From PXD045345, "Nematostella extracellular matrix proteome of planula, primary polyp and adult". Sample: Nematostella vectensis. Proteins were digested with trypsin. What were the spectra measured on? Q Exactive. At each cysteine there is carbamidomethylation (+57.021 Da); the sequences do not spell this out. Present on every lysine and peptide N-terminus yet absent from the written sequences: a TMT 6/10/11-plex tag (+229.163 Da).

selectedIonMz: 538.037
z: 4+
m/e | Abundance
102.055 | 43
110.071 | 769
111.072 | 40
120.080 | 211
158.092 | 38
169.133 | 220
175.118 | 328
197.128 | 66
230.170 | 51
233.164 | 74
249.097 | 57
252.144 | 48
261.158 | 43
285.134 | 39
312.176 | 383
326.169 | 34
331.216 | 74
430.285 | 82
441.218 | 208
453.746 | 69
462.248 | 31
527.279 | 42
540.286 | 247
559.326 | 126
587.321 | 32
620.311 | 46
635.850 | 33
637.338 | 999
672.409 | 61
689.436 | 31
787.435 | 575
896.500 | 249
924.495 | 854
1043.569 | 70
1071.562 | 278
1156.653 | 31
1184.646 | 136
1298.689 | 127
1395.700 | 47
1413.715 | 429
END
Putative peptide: TVELDHFLNDVPVQ(+0.98)HR - 99%
Calculated mass: 2148.1167 Da
Backbone bonds with an ion: 15 of 15
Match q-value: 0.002
Order taken from the database: none
Peak identities:
y5	637.338
b6	924.495
imm. H	110.071
b5	787.435
b10	1413.715
y2	312.176
y1	175.118
b7	1071.562
a6	896.500
y4	540.286
int. VP-CO	169.133
imm. F	120.080
y3	441.218
b8	1184.646
b9	1298.689
b3	559.326
b2	430.285
int. FL-CO	233.164
b1	331.216
a7	1043.569
b6-H2O++	453.746
int. VP	197.128
b4	672.409
cleaved tag	230.170
b10-H2O	1395.700
y5-NH3	620.311
imm. E	102.055
int. FL	261.158
b7-H2O++	527.279
int. HF	285.134
y1-NH3	158.092
int. PVQ(+0.98)	326.169
a8	1156.653